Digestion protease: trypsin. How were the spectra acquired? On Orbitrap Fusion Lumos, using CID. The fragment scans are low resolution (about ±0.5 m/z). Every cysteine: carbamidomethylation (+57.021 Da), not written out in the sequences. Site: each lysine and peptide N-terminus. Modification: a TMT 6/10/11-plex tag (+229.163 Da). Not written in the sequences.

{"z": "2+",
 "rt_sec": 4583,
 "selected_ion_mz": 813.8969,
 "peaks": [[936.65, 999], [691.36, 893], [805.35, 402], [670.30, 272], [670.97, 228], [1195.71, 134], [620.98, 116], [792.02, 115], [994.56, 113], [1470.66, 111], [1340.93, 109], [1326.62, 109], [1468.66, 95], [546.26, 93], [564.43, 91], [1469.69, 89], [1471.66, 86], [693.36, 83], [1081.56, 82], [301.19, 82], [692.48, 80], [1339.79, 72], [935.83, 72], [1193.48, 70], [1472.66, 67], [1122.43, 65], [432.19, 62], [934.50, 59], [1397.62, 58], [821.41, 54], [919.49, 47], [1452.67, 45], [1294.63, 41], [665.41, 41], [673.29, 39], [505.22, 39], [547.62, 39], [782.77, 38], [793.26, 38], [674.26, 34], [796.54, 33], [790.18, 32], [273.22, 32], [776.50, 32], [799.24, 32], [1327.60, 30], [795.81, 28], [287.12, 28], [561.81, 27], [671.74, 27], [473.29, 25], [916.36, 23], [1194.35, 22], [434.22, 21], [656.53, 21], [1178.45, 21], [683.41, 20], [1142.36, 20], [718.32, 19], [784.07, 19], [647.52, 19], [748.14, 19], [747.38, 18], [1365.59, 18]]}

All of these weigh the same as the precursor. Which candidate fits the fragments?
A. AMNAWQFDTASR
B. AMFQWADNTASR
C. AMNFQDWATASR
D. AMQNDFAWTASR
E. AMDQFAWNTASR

Option C. The b and y ions that match come to 11 for A, 9 for B, 18 for C, 12 for D and 11 for E.

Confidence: high, 99%
Interpreted peaks:
* 273.22 = a1
* 301.19 = b1
* 432.19 = b2
* 434.22 = y4
* 505.22 = y5
* 546.26 = b3
* 665.41 = a4
* 673.29 = y6-H2O
* 691.36 = y6
* 692.48 = y6 13C
* 693.36 = b4
* 805.35 = prec-H2O^2
* 821.41 = b5
* 916.36 = y8-H2O
* 919.49 = b6-NH3
* 934.50 = y8
* 936.65 = b6
* 1081.56 = y9
* 1122.43 = b7
* 1178.45 = y10-NH3
* 1193.48 = b8
* 1194.35 = b8 13C
* 1195.71 = y10
* 1294.63 = b9
* 1326.62 = y11
* 1327.60 = y11 13C
* 1365.59 = b10
* 1452.67 = b11